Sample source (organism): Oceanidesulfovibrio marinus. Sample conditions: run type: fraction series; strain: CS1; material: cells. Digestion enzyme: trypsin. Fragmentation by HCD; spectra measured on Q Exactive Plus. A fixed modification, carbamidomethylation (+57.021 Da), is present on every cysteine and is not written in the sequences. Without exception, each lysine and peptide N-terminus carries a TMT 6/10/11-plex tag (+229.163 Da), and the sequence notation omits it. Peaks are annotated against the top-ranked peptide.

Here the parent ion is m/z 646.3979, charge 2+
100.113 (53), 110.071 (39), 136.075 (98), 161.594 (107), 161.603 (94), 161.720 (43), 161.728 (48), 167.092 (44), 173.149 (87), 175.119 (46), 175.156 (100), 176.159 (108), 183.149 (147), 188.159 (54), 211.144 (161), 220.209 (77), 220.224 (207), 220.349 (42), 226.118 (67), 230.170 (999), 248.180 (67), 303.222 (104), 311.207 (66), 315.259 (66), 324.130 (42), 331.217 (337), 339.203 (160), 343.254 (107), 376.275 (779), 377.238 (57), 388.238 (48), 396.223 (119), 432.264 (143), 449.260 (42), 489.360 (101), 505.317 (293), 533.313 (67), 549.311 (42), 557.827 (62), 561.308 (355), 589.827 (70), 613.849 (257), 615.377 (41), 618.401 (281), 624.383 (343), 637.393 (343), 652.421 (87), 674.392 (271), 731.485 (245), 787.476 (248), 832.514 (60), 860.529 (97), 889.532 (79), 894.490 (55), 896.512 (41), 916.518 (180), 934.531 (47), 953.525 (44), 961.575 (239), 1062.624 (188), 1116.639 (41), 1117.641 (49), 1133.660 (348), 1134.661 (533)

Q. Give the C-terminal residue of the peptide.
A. K, lysine.

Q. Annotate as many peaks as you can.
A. 376.275 y1 +K, 505.317 y2 +E, 618.401 y3 +L, 731.485 y4 +L, 860.529 y5 +E, 961.575 y6 +T, 331.217 b1 +T, 432.264 b2 +T, 561.308 b3 +E, 674.392 b4 +L, 787.476 b5 +L, 916.518 b6 +E, 303.222 a1, 533.313 a3, 637.393 prec-H2O²⁺, 230.170 tag ion

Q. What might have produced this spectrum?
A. TTELLEK
Conf.: 99%
Also possible: none close

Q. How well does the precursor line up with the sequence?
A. Calc. m/z 646.3973, error +0.9 ppm.

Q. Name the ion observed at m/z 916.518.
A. You are looking at b6 at m/z 916.518, which corresponds to the first 6 residues (TTELLE), charge 1+.

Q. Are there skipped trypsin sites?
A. The peptide contains none.